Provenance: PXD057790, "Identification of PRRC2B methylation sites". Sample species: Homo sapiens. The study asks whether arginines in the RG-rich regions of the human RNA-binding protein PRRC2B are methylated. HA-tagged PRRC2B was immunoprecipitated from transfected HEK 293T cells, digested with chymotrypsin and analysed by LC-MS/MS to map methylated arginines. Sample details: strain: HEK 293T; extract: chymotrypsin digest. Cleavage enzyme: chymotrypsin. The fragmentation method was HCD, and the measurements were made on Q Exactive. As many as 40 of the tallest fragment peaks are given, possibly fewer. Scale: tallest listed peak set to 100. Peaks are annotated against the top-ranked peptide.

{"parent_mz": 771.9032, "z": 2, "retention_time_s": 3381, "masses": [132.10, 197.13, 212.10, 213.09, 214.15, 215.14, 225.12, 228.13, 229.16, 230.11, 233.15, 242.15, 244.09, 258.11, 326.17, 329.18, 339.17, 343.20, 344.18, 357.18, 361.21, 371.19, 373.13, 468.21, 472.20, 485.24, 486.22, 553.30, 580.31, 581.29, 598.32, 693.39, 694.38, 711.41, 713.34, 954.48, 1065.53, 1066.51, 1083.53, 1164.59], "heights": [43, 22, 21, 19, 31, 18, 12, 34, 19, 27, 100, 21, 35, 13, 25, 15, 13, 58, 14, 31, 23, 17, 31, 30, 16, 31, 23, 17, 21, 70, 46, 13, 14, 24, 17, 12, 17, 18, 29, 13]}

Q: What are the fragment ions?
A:
132.10,y1 +L
233.15,y2 +T
361.21,y3 +Q
242.15,b2 +QI
371.19,b3 +E
485.24,b4 +N
598.32,b5 +I
711.41,b6 +I
954.48,b8 +DQ
1083.53,b9 +E
215.14,y2-18
344.18,y3-17
225.12,b2-17
468.21,b4-17
580.31,b5-18
581.29,b5-17
693.39,b6-18
694.38,b6-17
1065.53,b9-18
1066.51,b9-17
1164.59,b10-18
214.15,a2
343.20,a3
212.10,QT-18 internal
228.13,NI internal
230.11,QT internal
244.09,EN internal
258.11,QE internal
329.18,VQT internal
339.17,IEN-18 internal
357.18,IEN internal
373.13,DQE internal
472.20,DQEV internal
486.22,IDQE internal

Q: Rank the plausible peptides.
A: QIENIIDQEVQTL
Confidence: very strong, 99%

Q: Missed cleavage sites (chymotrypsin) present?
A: No missed cleavages.

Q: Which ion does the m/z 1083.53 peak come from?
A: The ion at m/z 1083.53 is b9, corresponding to the first 9 residues (QIENIIDQE), charge 1+.